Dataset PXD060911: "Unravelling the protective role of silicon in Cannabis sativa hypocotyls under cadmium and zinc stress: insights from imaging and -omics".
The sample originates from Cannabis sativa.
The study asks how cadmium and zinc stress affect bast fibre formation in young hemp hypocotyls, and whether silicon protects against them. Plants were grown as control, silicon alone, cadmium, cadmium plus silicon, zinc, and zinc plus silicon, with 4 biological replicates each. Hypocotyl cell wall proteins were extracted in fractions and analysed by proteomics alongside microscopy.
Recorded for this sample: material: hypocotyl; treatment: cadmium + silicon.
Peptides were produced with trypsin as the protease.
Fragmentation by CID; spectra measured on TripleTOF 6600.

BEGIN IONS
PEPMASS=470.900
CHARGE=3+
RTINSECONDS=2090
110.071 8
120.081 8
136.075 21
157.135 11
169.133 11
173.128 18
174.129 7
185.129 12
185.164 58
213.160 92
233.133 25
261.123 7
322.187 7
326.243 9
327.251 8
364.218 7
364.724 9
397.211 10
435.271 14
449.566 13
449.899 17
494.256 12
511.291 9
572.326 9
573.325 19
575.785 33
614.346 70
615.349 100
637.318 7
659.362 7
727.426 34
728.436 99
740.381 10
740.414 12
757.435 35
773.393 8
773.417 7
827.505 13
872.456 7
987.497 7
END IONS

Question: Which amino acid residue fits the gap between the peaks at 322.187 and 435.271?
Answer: Gap 113.084: leucine or isoleucine (L/I), residue mass 113.084.

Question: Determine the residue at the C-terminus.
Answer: The residue is arginine (R).

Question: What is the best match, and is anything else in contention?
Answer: M[Oxidation]IYDVNSHLFR (0.99)

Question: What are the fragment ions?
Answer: y2 +FR 322.187 | y3 +L 435.271 | y4 +H 572.326 | y5 +S 659.362 | y6 +N 773.417 | y8 +DV 987.497 | y8(2+) 494.256 | y9(2+) +Y 575.785 | b2 +M[Oxidation]I 261.123 | a2 233.133 | precursor-64(3+) 449.566 | H immonium 110.071 | F immonium 120.081 | Y immonium 136.075 | precursor-64(3+) isotope 449.899

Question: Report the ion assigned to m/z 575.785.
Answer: m/z 575.785, ion y9(2+), the last 9 residues (YDVNSHLFR), charge 2+.

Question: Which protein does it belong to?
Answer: Wound-induced basic protein (F8388_009146, A0A7J6FA20), residues 1 to 11; number of other genes with the same peptide: 1.